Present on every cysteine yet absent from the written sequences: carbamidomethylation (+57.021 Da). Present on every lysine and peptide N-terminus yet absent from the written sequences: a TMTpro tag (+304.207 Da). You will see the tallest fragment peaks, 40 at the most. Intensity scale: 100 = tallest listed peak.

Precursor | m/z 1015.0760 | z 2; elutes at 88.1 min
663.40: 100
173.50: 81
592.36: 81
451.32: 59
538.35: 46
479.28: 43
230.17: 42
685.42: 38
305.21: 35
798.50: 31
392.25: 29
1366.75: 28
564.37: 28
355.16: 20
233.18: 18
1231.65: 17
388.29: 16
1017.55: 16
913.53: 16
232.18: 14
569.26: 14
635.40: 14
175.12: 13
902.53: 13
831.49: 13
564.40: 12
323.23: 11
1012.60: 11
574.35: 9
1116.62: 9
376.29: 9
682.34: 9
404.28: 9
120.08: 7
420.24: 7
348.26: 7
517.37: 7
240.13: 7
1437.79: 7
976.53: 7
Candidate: SSLAPAADVDIFSK (very strong)
Calculated monoisotopic mass: 2028.1389 Da; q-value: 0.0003; Observed mass: 2028.137 Da
Annotation: imm. F = 120.08, internal APA = 240.13, cleaved tag = 305.21, internal PAAD = 355.16, b1 = 392.25, y1 = 451.32, b2 = 479.28, y2 = 538.35, a3 = 564.37, internal PAADVD = 569.26, b3-H2O = 574.35, b3 = 592.36, a4 = 635.40, b4 = 663.40, y3 = 685.42, y4 = 798.50, b6 = 831.49, b7 = 902.53, y5 = 913.53, y6 = 1012.60, b8 = 1017.55, b9 = 1116.62, b10 = 1231.65, y10 = 1366.75, y11 = 1437.79

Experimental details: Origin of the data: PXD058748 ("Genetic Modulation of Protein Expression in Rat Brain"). Organism(s): Rattus norvegicus. Recorded for this sample: material: whole brain. Digestion: trypsin. Instrument: Orbitrap Fusion (fragmentation by HCD).